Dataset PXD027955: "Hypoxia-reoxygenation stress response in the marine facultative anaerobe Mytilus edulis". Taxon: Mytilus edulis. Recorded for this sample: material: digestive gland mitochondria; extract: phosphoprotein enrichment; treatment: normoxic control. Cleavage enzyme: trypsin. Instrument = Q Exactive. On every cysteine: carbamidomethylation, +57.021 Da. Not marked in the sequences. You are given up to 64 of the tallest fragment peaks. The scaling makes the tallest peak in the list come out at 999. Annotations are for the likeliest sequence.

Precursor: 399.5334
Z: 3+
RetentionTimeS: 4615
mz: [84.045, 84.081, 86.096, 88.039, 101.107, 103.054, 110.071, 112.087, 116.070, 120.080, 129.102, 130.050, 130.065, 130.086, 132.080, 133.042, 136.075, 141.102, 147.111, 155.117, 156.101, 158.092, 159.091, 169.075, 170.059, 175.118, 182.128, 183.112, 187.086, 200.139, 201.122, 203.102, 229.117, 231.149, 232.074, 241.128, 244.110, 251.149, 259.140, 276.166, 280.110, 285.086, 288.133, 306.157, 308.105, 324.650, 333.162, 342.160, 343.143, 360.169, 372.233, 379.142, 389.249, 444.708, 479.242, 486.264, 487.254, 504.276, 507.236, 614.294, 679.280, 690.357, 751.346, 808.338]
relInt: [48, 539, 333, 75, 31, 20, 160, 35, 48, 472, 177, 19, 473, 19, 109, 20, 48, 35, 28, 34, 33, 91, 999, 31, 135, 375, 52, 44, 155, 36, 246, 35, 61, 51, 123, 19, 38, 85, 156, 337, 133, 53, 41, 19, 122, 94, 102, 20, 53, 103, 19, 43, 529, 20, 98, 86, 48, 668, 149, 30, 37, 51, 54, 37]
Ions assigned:
175.118: y1+ +R
276.166: y2+ +T
389.249: y3+ +L
504.276: y4+ +D
690.357: y5+ +W
200.139: b2+ +KA
360.169: b3+ +C
507.236: b4+ +F
808.338: b6+ +WD
158.092: y1-NH3+
259.140: y2-NH3+
486.264: y4-H2O+
487.254: y4-NH3+
182.128: b2-H2O+
183.112: b2-NH3+
342.160: b3-H2O+
343.143: b3-NH3+
101.107: a1+
479.242: a4+
201.122: int. DL-CO
229.117: int. DL
232.074: int. AC
280.110: int. CF-CO
308.105: int. CF
379.142: int. ACF
84.081: Imm-K-NH3
86.096: Imm-L/I
88.039: Imm-D
112.087: Imm-R-NH3
120.080: Imm-F
133.042: Imm-C(cam)
159.091: Imm-W
Match: KACFWDLTR (prob. 0.99)
Mods: only the fixed ones
Elemental formula: C54H81N15O14S
Calculated monoisotopic mass: 1195.5808 Da
Intensity explained: 73%
Backbone bonds with an ion: 7 of 8
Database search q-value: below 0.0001
Residues the ladder does not order: K1-A2